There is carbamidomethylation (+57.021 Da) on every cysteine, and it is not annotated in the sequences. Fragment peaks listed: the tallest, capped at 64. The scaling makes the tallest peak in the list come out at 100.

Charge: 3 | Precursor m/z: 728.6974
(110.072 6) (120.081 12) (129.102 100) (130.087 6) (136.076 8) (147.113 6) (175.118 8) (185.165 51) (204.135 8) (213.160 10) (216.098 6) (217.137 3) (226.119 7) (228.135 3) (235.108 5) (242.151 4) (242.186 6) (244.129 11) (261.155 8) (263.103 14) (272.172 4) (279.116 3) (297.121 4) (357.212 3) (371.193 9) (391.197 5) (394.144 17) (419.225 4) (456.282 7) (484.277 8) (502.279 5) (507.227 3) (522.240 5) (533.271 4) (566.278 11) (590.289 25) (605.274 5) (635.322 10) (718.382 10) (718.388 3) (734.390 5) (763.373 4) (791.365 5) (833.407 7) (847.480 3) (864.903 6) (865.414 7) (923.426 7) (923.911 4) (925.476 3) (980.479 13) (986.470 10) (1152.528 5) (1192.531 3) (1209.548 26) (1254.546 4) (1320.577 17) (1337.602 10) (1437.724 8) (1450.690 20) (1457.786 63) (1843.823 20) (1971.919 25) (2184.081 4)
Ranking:
1. VIKDFMIQGGDFDKGNGTGGK, probability 99%
Modifications: none | Chemical formula: C95H150N26O31S | Calculated mass: 2183.0681 Da | Intensity explained: 73% | Backbone bonds with an ion: 17 of 20 | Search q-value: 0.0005 | Protein: Peptidyl-prolyl cis-trans isomerase (LOC100840120, I1HN82) | Location: 130-150 | Species: Brachypodium distachyon | Measured neutral mass: 2183.070 Da
Assignments: 147.11 y1; 204.14 y2; 261.16 y3; 419.23 y5; 533.27 y6; 590.29 y7; 718.38 y8; 833.41 y9; 980.48 y10; 1152.53 y12; 1209.55 y13; 605.27 y13^2; 1337.60 y14; 1450.69 y15; 791.37 y16^2; 864.90 y17^2; 1843.82 y18; 1971.92 y19; 986.47 y19^2; 213.16 b2; 456.28 b4; 734.39 b6; 847.48 b7; 129.10 y1-18; 130.09 y1-17; 244.13 y3-17; 1192.53 y13-17; 1320.58 y14-17; 185.17 a2; 2184.08 parent; 216.10 int GTG; 235.11 int DF-28; 242.15 int IQ; 242.19 int IK; 263.10 int DF; 279.12 int FM; 357.21 int IKD; 391.20 int KDF; 394.14 int DFM; 507.23 int DFMI; 522.24 int KDFM; 120.08 imm F

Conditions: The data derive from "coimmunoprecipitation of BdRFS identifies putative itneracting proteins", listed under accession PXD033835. Organism of origin: Brachypodium distachyon. Experimental condition: material: leaf; health: healthy; extract: co-immunoprecipitation eluate, in-gel trypsin digest. Enzymatic digestion was performed using trypsin. Instrument of acquisition: Q Exactive HF. The peak lists were processed by MaxQuant, which moves fragments of known charge to their 1+ m/z.